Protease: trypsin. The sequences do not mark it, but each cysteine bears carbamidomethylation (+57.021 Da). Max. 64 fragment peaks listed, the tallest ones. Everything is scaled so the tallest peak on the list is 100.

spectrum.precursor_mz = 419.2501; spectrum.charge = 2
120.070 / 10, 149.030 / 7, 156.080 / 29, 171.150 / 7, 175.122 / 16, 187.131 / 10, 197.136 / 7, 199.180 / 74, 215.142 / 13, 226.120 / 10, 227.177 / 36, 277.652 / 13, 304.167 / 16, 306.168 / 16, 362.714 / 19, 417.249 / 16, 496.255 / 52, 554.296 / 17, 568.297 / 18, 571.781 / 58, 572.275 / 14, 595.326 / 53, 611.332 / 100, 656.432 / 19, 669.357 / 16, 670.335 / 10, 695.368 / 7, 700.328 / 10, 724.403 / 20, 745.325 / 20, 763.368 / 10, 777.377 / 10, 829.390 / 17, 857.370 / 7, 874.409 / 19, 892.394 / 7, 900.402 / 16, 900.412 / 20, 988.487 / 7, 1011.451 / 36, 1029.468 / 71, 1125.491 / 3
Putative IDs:
#1 LLGHLER (0.50)
#2 LIGHLER (0.50)
Leucine and isoleucine cannot be told apart here.
Precursor neutral mass: 836.486 Da
Peaks accounted for, assuming the first: 175.122 y1 | 304.167 y2 | 417.249 y3 | 554.296 y4 | 277.652 y4^2 | 611.332 y5 | 306.168 y5^2 | 724.403 y6 | 362.714 y6^2 | 227.177 b2 | 199.180 a2